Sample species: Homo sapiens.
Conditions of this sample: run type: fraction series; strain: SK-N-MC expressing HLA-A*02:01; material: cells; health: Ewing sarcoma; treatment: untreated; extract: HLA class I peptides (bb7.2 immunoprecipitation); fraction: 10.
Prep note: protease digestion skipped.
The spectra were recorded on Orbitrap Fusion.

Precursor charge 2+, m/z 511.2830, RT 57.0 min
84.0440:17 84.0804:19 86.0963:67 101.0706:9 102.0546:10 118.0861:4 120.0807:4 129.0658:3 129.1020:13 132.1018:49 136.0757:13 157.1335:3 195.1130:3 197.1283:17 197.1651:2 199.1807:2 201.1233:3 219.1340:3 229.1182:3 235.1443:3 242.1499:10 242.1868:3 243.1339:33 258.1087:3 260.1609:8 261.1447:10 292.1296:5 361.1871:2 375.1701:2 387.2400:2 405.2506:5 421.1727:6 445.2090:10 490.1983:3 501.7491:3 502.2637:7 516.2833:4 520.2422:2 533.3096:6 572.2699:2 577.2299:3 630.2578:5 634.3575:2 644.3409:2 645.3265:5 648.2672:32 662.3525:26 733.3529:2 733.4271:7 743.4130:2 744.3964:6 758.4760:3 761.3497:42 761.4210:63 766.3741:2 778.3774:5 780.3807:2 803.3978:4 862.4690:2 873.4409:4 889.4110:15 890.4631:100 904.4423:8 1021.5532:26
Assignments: 84.0440 is Imm-E-H2O; 84.0804 is Imm-K-NH3; 86.0963 is Imm-L/I; 101.0706 is Imm-Q; 102.0546 is Imm-E; 132.1018 is y(1); 136.0757 is Imm-Y; 201.1233 is int(EV-CO); 229.1182 is int(EV); 242.1868 is b(2); 243.1339 is y(2)-H2O; 258.1087 is int(QE); 261.1447 is y(2); 292.1296 is int(YQ); 387.2400 is b(3)-H2O; 405.2506 is b(3); 421.1727 is int(YQE); 516.2833 is b(4)-NH3; 520.2422 is int(YQEV); 533.3096 is b(4); 634.3575 is a(5); 644.3409 is b(5)-H2O; 645.3265 is b(5)-NH3; 662.3525 is b(5); 733.4271 is a(6); 743.4130 is b(6)-H2O; 744.3964 is b(6)-NH3; 761.4210 is b(6); 780.3807 is y(6); 862.4690 is a(7); 873.4409 is b(7)-NH3; 890.4631 is b(7); 1021.5532 is prec
Best candidate: KLYQEVEI
Posterior probability: 0.99
Formula: C47H76N10O15; Calculated mass: 1020.5492 Da; Error: +2.2 ppm; Bonds covered: 6 of 7; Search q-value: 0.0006; Source protein: Regulator of nonsense transcripts 1 (UPF1, Q92900); Taxon: Homo sapiens; Measured neutral mass: 1020.551 Da; Order not shown by the fragments: K1-L2